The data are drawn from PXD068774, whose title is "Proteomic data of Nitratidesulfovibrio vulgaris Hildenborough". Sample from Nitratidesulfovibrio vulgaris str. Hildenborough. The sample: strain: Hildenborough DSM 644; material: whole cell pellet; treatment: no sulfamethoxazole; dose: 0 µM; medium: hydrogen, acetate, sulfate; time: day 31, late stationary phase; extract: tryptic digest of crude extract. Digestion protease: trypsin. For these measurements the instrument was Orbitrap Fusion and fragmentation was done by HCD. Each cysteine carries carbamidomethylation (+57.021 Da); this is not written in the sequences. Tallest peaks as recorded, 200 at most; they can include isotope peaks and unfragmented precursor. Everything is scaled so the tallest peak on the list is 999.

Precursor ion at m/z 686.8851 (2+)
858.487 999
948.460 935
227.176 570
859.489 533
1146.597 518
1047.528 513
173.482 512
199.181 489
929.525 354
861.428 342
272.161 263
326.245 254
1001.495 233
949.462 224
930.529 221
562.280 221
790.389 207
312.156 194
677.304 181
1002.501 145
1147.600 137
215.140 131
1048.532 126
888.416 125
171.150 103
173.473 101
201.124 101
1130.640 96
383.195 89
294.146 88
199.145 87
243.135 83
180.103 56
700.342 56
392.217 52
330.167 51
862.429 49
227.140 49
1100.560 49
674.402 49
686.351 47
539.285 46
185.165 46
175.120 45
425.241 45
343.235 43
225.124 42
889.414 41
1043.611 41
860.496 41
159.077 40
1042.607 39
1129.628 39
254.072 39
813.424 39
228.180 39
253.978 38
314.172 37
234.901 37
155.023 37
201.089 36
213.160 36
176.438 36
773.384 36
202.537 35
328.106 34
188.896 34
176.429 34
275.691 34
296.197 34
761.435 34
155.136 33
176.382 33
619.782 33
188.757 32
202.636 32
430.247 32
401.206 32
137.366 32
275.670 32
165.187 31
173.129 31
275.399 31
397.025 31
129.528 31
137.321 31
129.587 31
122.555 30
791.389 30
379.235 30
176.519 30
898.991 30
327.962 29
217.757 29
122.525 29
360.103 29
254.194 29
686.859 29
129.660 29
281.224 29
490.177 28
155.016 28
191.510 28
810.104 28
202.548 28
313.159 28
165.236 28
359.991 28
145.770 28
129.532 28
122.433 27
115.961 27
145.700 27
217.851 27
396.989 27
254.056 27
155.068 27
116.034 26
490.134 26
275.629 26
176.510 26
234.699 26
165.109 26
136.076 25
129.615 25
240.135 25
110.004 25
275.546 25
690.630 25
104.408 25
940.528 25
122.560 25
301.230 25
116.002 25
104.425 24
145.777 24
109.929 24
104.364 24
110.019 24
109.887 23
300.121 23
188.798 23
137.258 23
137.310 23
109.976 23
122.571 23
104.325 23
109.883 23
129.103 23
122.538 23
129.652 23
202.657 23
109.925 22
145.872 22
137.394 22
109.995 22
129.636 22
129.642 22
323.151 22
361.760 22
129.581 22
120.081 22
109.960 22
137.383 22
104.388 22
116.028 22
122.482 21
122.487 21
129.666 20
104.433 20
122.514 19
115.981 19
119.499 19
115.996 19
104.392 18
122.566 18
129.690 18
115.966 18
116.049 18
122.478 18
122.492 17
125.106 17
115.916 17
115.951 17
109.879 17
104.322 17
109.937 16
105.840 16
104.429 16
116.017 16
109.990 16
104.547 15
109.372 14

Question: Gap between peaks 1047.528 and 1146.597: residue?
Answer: The observed gap, 99.069, agrees with the residue mass of valine (V), 99.068.

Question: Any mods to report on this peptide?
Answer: None to report.

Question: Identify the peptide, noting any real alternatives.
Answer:
#1 LIVVSAIDNLCR (confidence 0.99)

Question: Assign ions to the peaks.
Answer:
mz,ion
159.077,internal SA
171.150,internal VV-CO
175.120,y1+
185.165,internal IV-CO
199.145,internal VV
199.181,a2+
213.160,internal IV
227.176,b2+
228.180,b2+ isotope
272.161,internal SAI
326.245,b3+
562.280,y4+
677.304,y5+
790.389,y6+
791.389,y6+ isotope
861.428,y7+
862.429,y7+ isotope
948.460,y8+
949.462,y8+ isotope
1047.528,y9+
1048.532,y9+ isotope
1146.597,y10+
1147.600,y10+ isotope

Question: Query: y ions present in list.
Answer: y1, y4, y5, y6, y7, y8, y9 and y10.

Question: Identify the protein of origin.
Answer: N-acetyl-gamma-glutamyl-phosphate reductase (argC, Q72ES7), residues 314 to 325.

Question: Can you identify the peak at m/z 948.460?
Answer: The ion at m/z 948.460 is y8+, corresponding to the last 8 residues (SAIDNLCR), charge 1+.